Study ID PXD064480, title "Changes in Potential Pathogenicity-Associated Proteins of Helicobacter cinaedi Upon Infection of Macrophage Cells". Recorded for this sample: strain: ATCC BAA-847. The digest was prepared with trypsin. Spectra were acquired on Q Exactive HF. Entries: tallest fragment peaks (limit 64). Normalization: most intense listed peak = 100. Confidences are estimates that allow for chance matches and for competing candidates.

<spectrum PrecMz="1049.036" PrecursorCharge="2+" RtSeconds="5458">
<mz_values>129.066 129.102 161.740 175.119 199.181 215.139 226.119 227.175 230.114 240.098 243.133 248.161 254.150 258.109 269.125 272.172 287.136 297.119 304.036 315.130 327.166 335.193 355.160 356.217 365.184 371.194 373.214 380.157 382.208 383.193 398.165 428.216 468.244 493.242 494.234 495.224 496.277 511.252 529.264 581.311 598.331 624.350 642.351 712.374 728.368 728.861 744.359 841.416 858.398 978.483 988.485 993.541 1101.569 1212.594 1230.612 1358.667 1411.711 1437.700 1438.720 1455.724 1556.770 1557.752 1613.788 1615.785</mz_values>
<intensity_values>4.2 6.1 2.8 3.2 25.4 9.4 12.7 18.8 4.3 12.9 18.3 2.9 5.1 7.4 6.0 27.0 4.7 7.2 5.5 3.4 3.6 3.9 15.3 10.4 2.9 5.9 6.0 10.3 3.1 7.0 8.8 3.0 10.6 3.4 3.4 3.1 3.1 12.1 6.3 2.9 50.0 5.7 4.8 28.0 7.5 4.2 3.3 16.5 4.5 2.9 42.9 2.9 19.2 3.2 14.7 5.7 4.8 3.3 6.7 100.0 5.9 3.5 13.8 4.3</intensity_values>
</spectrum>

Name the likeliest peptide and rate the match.
IIEQGTPQEIFENPQTPR (confidence 99%)

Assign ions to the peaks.
175.12 (y1 +R); 272.17 (y2 +P); 598.33 (y5 +PQT); 712.37 (y6 +N); 841.42 (y7 +E); 988.49 (y8 +F); 1101.57 (y9 +I); 1230.61 (y10 +E); 1358.67 (y11 +Q); 1455.72 (y12 +P); 728.37 (y12++); 1556.77 (y13 +T); 1613.79 (y14 +G); 227.18 (b2 +II); 356.22 (b3 +E); 642.35 (b6 +QGT); 1212.59 (y10-H2O); 1437.70 (y12-H2O); 978.48 (b9-H2O); 199.18 (a2); 215.14 (int(IE-CO)); 226.12 (int(PQ)); 230.11 (int(QT)); 240.10 (int(EQ-H2O)); 243.13 (int(IE)); 258.11 (int(EQ)); 269.13 (int(QGT-H2O)); 287.14 (int(QGT)); 297.12 (int(EQG-H2O)); 315.13 (int(EQG)); 327.17 (int(TPQ)); 355.16 (int(PQE)); 371.19 (int(IEQ)); 428.22 (int(IEQG)); 468.24 (int(PQEI)); 744.36 (int(PQEIFE))